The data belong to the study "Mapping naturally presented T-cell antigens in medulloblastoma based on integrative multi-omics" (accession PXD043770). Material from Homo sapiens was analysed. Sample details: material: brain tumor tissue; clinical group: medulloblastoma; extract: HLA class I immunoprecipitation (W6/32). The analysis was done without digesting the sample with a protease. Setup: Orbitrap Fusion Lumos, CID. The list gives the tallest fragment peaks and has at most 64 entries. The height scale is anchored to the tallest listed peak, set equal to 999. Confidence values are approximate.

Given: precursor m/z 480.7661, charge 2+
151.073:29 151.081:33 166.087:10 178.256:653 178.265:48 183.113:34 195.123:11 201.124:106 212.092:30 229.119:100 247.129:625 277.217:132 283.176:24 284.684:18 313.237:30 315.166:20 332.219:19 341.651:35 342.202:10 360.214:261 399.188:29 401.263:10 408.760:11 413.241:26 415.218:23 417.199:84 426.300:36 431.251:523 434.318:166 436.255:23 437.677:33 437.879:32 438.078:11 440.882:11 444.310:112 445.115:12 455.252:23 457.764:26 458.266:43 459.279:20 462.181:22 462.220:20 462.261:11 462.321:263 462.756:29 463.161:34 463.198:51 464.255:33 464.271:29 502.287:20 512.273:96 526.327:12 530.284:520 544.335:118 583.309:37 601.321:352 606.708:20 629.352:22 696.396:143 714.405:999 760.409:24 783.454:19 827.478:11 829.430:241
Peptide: SLSEIAIDL
Estimated confidence: 99%
Mods: none
Elemental formula: C42H73N9O16
Theoretical neutral mass: 959.5175 Da
Mass error: +0.1 ppm
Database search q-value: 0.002
Measured neutral mass: 959.518 Da
Order not shown by the fragments: S1-L2, S3-E4
Peak assignments:
151.073 29 ?
151.081 33 ?
166.087 10 ?
178.256 653 ?
178.265 48 ?
183.113 34 b2-H2O
195.123 11 ?
201.124 106 b2
212.092 30 ?
229.119 100 y2-H2O
247.129 625 y2
277.217 132 ?
283.176 24 ?
284.684 18 ?
313.237 30 ?
315.166 20 ?
332.219 19 ?
341.651 35 ?
342.202 10 y3-H2O
360.214 261 y3
399.188 29 b4-H2O
401.263 10 ?
408.760 11 ?
413.241 26 y4-H2O
415.218 23 ?
417.199 84 b4
426.300 36 ?
431.251 523 y4
434.318 166 ?
436.255 23 ?
437.677 33 ?
437.879 32 ?
438.078 11 ?
440.882 11 ?
444.310 112 ?
445.115 12 ?
455.252 23 ?
457.764 26 ?
458.266 43 ?
459.279 20 ?
462.181 22 ?
462.220 20 ?
462.261 11 ?
462.321 263 ?
462.756 29 ?
463.161 34 ?
463.198 51 ?
464.255 33 ?
464.271 29 ?
502.287 20 a5
512.273 96 b5-H2O
526.327 12 y5-H2O
530.284 520 b5
544.335 118 y5
583.309 37 b6-H2O
601.321 352 b6
606.708 20 ?
629.352 22 ?
696.396 143 b7-H2O
714.405 999 b7
760.409 24 y7
783.454 19 ?
827.478 11 ?
829.430 241 b8